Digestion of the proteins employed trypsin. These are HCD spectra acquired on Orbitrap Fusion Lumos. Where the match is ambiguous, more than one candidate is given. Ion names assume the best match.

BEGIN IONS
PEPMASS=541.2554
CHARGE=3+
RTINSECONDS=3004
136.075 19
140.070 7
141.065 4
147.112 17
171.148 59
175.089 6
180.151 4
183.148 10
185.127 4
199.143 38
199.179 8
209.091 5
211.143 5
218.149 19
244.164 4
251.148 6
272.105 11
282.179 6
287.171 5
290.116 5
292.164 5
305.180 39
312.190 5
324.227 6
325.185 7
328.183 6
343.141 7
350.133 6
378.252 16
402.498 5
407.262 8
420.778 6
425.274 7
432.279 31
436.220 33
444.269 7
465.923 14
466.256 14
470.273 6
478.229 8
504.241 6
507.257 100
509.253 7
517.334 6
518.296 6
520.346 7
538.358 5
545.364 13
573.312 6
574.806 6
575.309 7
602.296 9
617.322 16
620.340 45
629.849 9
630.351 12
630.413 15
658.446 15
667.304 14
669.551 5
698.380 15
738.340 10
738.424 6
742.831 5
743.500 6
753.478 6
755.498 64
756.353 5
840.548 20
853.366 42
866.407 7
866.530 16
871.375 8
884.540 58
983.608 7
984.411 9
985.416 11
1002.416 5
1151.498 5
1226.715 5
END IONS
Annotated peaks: {"147.112": "y1 +K", "218.149": "y2 +A", "305.180": "y3 +S", "436.220": "y4 +M", "507.257": "y5 +A", "620.340": "y6 +L", "866.407": "y8 +DM", "756.353": "b6", "871.375": "b7 +D", "1002.416": "b8 +M", "287.171": "y3-H2O", "504.241": "b4-H2O", "667.304": "b5-H2O", "853.366": "b7-H2O", "984.411": "b8-H2O", "272.105": "int. AMS-H2O", "290.116": "int. AMS", "350.133": "int. YAD", "478.229": "int. KYAD", "136.075": "imm Y", "985.416": "b8-H2O isotope"}
Best match: ETYKYADMLAMSAK (0.99)
Modified residues: none
Calculated monoisotopic mass: 1620.7528 Da
Mass error: -5.2 ppm
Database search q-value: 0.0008
Observed mass: 1620.744 Da
Order taken from the database: E1-A6